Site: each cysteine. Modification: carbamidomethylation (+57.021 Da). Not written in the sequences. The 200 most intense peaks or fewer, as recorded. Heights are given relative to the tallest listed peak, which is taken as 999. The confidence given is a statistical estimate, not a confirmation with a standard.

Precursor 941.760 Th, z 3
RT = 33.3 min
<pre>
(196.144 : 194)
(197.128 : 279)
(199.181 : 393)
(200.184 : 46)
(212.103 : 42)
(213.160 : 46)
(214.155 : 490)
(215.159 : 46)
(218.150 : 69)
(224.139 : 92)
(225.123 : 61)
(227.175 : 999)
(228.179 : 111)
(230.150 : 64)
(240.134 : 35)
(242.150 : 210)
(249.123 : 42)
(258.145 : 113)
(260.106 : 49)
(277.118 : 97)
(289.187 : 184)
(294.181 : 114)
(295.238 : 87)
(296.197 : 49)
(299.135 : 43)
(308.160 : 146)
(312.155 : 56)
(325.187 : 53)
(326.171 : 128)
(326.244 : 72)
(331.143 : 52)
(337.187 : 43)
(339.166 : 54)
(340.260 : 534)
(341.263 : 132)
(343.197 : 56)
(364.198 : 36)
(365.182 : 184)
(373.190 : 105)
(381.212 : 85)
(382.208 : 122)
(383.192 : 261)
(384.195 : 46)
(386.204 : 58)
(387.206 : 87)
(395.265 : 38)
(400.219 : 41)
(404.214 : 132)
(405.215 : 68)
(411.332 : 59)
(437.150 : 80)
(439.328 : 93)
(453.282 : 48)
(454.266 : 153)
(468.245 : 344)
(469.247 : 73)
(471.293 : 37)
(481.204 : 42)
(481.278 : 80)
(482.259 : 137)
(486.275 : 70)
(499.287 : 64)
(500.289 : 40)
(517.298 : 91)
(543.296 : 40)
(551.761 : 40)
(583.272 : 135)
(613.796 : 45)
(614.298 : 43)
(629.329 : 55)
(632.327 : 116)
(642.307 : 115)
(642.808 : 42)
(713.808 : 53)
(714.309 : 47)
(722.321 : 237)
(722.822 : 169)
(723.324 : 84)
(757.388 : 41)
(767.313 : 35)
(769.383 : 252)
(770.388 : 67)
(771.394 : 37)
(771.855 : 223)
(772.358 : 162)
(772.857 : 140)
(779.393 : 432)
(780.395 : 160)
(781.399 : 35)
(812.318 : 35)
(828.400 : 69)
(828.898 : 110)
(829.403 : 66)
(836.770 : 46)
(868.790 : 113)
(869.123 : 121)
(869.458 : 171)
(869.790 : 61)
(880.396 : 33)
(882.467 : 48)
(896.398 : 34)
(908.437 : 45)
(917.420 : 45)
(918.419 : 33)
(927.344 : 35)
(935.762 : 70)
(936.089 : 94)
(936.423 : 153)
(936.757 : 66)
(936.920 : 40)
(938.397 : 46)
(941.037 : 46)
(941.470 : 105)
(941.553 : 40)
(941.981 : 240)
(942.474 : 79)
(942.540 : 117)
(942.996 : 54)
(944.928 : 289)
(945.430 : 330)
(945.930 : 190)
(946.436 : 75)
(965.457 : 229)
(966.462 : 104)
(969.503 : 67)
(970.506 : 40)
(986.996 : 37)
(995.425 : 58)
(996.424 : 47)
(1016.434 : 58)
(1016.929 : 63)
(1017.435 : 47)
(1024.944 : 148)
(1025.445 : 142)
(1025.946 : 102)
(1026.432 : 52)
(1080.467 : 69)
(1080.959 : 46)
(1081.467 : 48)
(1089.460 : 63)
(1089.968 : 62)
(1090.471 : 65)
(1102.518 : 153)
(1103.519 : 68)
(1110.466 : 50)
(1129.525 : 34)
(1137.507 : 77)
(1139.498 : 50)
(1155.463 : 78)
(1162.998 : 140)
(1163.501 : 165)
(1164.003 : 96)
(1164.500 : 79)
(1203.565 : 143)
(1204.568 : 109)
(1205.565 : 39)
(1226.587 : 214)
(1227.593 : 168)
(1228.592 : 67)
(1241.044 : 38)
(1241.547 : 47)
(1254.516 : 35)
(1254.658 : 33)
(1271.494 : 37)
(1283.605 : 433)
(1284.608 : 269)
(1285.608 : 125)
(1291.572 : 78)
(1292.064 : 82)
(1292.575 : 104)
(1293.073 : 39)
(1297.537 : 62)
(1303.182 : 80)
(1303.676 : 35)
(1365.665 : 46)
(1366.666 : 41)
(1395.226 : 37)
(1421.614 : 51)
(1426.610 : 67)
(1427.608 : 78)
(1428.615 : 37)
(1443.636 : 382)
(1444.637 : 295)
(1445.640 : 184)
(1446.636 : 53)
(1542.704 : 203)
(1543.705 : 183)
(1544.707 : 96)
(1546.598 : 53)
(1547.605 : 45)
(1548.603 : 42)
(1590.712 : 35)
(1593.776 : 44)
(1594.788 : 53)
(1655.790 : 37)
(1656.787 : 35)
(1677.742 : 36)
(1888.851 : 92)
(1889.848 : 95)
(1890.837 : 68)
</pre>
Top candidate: QITGVFECPNSNCITHGEPVDSSFK
Chance of being right: 0.99
Chemical formula: C120H183N33O42S2
Monoisotopic mass: 2822.2640 Da
Matched intensity: 39%
Bond coverage: 19 of 24
Peak identities: a(2) = 214.155; y(7) = 779.393; y(4) = 468.245; y(17) 2+ isotope = 945.430; y(17) 2+ = 944.928; b(4)-NH3 = 383.192; y(9) = 965.457; b(2) = 242.150; y(17) 2+ 2nd isotope = 945.930; y(20) 2+ isotope = 1163.501; y(7) isotope = 780.395; y(10) = 1102.518; precursor-H2O 3+ 2nd isotope = 936.423; y(18) 2+ = 1024.944; y(11) = 1203.565; y(18) 2+ isotope = 1025.445; y(20) 2+ = 1162.998; b(5)-NH3 = 482.259; y(5) = 583.272; b(3)-NH3 = 326.171; b(4)-H2O = 382.208; y(2) = 294.181; int(TGV) = 258.145; y(11) isotope = 1204.568; y(23) 2+ 2nd isotope = 1292.575; y(9) isotope = 966.462; y(18) 2+ 2nd isotope = 1025.946; y(20) 2+ 2nd isotope = 1164.003; y(17) isotope = 1889.848; precursor-H2O 3+ isotope = 936.089; b(2)-H2O = 224.139; y(17) = 1888.851; y(3) = 381.212; y(23) 2+ isotope = 1292.064; int(FEC) = 437.150; b(5)-H2O = 481.278; y(20) 2+ 3rd isotope = 1164.500; y(23) 2+ = 1291.572; y(17) 2+ 3rd isotope = 946.436; y(4) isotope = 469.247; precursor-H2O 3+ = 935.762; y(19)-H2O 2+ = 1080.467; y(17) 2nd isotope = 1890.837; y(10) isotope = 1103.519; int(TGVF) = 405.215; precursor-H2O 3+ 3rd isotope = 936.757; y(19) 2+ 2nd isotope = 1090.471; b(5) = 499.287; y(19) 2+ = 1089.460; y(18)-NH3 2+ isotope = 1016.929; y(19) 2+ isotope = 1089.968; b(2)-NH3 = 225.123; y(18)-NH3 2+ = 1016.434; int(PVD) = 312.155; b(3) = 343.197; b(6)-NH3 = 629.329; b(3)-H2O = 325.187; y(18)-NH3 2+ 2nd isotope = 1017.435; y(22) 2+ isotope = 1241.547; b(4)-NH3 isotope = 384.195; a(2) isotope = 215.159; b(8)-H2O = 917.420; y(8) = 908.437; int(PNS) = 299.135; b(4) = 400.219; b(7)-H2O = 757.388; b(5) isotope = 500.289; y(10) 2+ = 551.761; y(23) 2+ 3rd isotope = 1293.073; y(11) 2nd isotope = 1205.565; y(22) 2+ = 1241.044; a(5) = 471.293; y(15) = 1677.742; int(TGV-H2O) = 240.134; y(7) 2nd isotope = 781.399; y(14) = 1590.712; y(16) 2+ = 896.398; b(8)-H2O isotope = 918.419
Another precursor seems to contribute: LLIVCGPCSIHDIDAAK, 2+, precursor 941.48. Ions: y(2) = 218.150; b(2) = 227.175; y(3) = 289.187; b(3) = 340.260; y(4) = 404.214; b(4) = 439.328; y(5) = 517.298; y(6) = 632.327; y(7) = 769.383; y(8) = 882.467; y(9) = 969.503; y(10) = 1129.525; y(11) = 1226.587; y(12) = 1283.605; b(12) = 1365.665; y(13) = 1443.636; y(14) = 1542.704; b(14) = 1593.776; y(15) = 1655.790

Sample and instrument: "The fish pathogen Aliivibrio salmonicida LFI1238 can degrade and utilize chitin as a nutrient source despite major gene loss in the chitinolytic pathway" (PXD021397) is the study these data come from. Organism(s): Aliivibrio salmonicida LFI1238. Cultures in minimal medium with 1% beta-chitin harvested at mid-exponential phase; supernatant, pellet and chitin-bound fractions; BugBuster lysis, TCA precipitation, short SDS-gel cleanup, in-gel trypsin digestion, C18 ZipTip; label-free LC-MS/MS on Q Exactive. The sample: strain: LFI1238; medium: minimal medium with 1% beta-chitin as sole carbon source; time: mid-exponential phase. Proteolysis: trypsin. Instrument = Q Exactive; fragmentation = HCD.